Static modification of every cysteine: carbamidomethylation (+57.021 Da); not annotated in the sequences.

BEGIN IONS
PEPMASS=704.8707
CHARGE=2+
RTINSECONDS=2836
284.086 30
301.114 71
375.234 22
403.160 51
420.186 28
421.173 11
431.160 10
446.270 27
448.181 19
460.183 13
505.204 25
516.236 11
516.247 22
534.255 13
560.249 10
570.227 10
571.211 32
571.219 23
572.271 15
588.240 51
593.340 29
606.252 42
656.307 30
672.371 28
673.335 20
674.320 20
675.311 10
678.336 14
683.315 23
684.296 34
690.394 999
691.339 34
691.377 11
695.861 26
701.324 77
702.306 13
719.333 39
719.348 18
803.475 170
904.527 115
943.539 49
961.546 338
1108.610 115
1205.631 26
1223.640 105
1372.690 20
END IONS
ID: GQDFGTIPFASIR (99%)
Elemental formula: C64H97N17O19 | Bond coverage: 9 of 12 | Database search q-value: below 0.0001 | Observed mass: 1407.727 Da
What each peak is:
284.086,b3-17
301.114,b3
375.234,y3
420.186,a4
421.173,internal DFGT
431.160,b4-17
446.270,y4
448.181,b4
505.204,b5
588.240,b6-18
593.340,y5
606.252,b6
690.394,y6
691.339,a7
695.861,prec-18^2
701.324,b7-18
702.306,b7-17
719.333,b7
803.475,y7
904.527,y8
943.539,y9-18
961.546,y9
1108.610,y10
1205.631,y11-18
1223.640,y11

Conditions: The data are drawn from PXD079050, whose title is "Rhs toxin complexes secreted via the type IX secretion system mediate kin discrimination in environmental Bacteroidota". Origin (species): Chryseobacterium nematophagum. Experimental condition: material: culture supernatant (secreted proteins); genotype: wild type; time: overnight culture; extract: TCA precipitation. Cleavage enzyme: trypsin. Data acquired on timsTOF HT.